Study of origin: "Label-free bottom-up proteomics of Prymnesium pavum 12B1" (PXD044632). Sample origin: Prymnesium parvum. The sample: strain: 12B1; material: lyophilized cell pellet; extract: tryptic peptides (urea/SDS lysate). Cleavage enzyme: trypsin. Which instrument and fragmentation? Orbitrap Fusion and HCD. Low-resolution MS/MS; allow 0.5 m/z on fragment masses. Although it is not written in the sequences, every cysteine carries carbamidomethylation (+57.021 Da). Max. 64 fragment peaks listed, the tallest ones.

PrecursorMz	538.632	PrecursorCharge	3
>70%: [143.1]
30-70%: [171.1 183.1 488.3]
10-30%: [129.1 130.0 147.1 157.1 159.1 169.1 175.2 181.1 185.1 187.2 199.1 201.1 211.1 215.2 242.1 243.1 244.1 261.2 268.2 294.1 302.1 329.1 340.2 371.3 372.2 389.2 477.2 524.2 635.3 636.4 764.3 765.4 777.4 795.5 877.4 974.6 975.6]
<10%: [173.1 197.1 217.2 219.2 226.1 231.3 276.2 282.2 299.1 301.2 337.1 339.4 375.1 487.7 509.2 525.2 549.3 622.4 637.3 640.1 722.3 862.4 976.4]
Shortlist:
1. GLASPTLPLEFVQNK, 99%
Molecular formula: C74H120N18O22
Share of listed intensity explained: 40%
Backbone bonds with an ion: 11 of 14
From protein: UTP--glucose-1-phosphate uridylyltransferase (AB1Y20_007697, A0AB34IXM8)
Taxon: Prymnesium parvum
Precursor neutral mass: 1612.874 Da
Peak annotations: 129.1 is y(1)-H2O | 143.1 is a(2) | 147.1 is y(1) | 171.1 is b(2) | 242.1 is b(3) | 261.2 is y(2) | 329.1 is b(4) | 372.2 is y(3)-NH3 | 389.2 is y(3) | 487.7 is y(8)^2 | 488.3 is y(4) | 509.2 is b(6)-H2O | 635.3 is y(5) | 722.3 is y(13)^2 | 764.3 is y(6) | 765.4 is y(6) isotope | 877.4 is y(7) | 974.6 is y(8)